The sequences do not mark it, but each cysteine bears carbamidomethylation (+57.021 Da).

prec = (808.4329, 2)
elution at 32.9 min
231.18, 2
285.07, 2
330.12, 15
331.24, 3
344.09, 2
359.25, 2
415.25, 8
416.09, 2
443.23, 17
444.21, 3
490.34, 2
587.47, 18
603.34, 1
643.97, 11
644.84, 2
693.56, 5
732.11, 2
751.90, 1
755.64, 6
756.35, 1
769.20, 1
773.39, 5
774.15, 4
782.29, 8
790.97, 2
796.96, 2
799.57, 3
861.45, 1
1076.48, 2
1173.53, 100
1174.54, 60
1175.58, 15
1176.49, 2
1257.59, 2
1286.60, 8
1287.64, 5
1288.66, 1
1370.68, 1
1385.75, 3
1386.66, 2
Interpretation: VMVIPTNEELMIAR, secure, 99%
Formula: C70H122N18O21S2 | Error: +2.4 ppm | Bonds covered: 7 of 13 | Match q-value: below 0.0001 | Source protein: Acetate kinase (ackA, A0AAC9QVB0) | Residues: 376-389 | Observed mass: 1614.851 Da
Fragment assignments:
231.18, 2 = b(2)
285.07, 2 = ?
330.12, 15 = b(3)
331.24, 3 = ?
344.09, 2 = ?
359.25, 2 = y(3)
415.25, 8 = a(4)
416.09, 2 = ?
443.23, 17 = b(4)
444.21, 3 = b(4) M+1
490.34, 2 = y(4)
587.47, 18 = y(10)^2
603.34, 1 = y(5)
643.97, 11 = y(11)^2
644.84, 2 = ?
693.56, 5 = y(12)^2
732.11, 2 = ?
751.90, 1 = ?
755.64, 6 = ?
756.35, 1 = ?
769.20, 1 = ?
773.39, 5 = ?
774.15, 4 = ?
782.29, 8 = ?
790.97, 2 = ?
796.96, 2 = ?
799.57, 3 = precursor-18^2
861.45, 1 = ?
1076.48, 2 = ?
1173.53, 100 = y(10)
1174.54, 60 = y(10) M+1
1175.58, 15 = ?
1176.49, 2 = ?
1257.59, 2 = b(11)
1286.60, 8 = y(11)
1287.64, 5 = y(11) M+1
1288.66, 1 = ?
1370.68, 1 = b(12)
1385.75, 3 = y(12)
1386.66, 2 = y(12) M+1

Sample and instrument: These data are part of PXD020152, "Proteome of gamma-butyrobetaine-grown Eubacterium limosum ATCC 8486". The origin of the sample is Eubacterium limosum. Recorded for this sample: strain: ATCC 8486; genome: CP019962.1; material: cells; treatment: gamma-butyrobetaine as growth substrate; dose: 50 mM; medium: defined anaerobic low salt medium. Peptides were produced with trypsin as the protease. Run on Orbitrap Fusion. Low-resolution MS/MS; allow 0.5 m/z on fragment masses.